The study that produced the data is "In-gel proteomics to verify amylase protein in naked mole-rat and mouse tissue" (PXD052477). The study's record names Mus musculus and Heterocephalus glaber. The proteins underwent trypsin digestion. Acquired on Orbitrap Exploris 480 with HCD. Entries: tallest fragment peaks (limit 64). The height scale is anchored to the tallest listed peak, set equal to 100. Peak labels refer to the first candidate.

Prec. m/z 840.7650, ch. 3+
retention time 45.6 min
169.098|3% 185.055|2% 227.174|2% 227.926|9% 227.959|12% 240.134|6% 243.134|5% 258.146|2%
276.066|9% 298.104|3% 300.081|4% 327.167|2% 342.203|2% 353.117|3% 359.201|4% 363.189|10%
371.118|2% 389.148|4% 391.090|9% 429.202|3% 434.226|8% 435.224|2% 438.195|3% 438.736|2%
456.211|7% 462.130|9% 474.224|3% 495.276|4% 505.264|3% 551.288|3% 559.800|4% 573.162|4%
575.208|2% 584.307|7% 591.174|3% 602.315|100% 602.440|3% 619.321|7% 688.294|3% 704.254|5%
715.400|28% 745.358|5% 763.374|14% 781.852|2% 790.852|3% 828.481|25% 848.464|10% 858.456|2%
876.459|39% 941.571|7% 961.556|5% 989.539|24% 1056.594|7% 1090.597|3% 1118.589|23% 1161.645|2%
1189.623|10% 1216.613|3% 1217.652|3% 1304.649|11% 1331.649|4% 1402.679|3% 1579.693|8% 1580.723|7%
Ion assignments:
mz,ion
363.189,y3+
434.226,y4+
505.264,y5+
602.315,y6+
715.400,y7+
828.481,y8+
941.571,y9+
1056.594,y10+
1216.613,y11+
1331.649,y12+
1402.679,y13+
619.321,b5+
763.374,b7+
876.459,b8+
438.736,b8++
989.539,b9+
495.276,b9++
1118.589,b10+
559.800,b10++
1189.623,b11+
1304.649,b12+
1579.693,b14+
258.146,y2-H2O+
584.307,y6-H2O+
745.358,b7-H2O+
858.456,b8-H2O+
551.288,b10-NH3++
781.852,b14-NH3++
848.464,a8+
1090.597,a10+
169.098,internal-PA
227.174,internal-IL
240.134,internal-PAA
243.134,internal-LE
276.066,internal-DC[+57.0215]
327.167,internal-PAAS
342.203,internal-DIL
389.148,internal-C[+57.0215]DI
391.090,internal-DC[+57.0215]D
429.202,internal-LEAD
456.211,internal-PAASE
462.130,internal-ADC[+57.0215]D
Sequence: ARVYEGSILEADC[+57.0215]DILIPAASEK (99%)
Chemical formula: C109H178N28O38S
Theoretical neutral mass: 2519.2578 Da
Matched intensity: 84%
Backbone bonds with an ion: 15 of 22
Measured neutral mass: 2519.273 Da
Order not fixed by the main ion series: A1-E5, G6-S7, S21-K23